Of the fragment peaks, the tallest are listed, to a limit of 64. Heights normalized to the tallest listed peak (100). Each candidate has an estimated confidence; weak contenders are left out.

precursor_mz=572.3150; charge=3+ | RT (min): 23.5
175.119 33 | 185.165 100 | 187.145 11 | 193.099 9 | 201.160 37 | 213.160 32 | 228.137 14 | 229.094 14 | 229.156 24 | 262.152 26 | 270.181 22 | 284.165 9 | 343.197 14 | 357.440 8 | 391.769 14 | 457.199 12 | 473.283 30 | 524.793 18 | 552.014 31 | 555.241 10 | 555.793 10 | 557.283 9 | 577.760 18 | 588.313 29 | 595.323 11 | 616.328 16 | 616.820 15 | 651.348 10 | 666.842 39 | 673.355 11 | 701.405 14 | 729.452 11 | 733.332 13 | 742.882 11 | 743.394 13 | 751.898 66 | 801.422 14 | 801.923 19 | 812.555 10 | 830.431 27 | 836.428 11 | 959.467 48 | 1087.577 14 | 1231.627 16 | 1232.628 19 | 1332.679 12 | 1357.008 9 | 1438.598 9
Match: LVGLTGSKEEIDQVAR
Probability: 99%
Chemical formula: C73H127N21O26
Calculated mass: 1713.9261 Da
Mass error: -1.7 ppm
Explained intensity: 50%
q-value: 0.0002
Order taken from the database: G6-S7, K8-E9, E10-I11, Q13-A15
Fragment matches:
m/z 175.119: y1+
m/z 473.283: y4+
m/z 588.313: y5+
m/z 830.431: y7+
m/z 1087.577: y9+
m/z 1231.627: y11+
m/z 1332.679: y12+
m/z 666.842: y12++
m/z 751.898: y14++
m/z 801.422: y15++
m/z 213.160: b2+
m/z 270.181: b3+
m/z 742.882: y14-H2O++
m/z 185.165: a2+
m/z 801.923: y15++ M+1
m/z 1232.628: y11+ M+1

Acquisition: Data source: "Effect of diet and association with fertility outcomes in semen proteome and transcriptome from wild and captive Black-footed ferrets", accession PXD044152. Material from Mustela nigripes was analysed. Sample details: material: semen (pooled by diet group); method: C18 nanoLC 60 min, Orbitrap Exploris 480, data-dependent acquisition. The sample was digested using trypsin.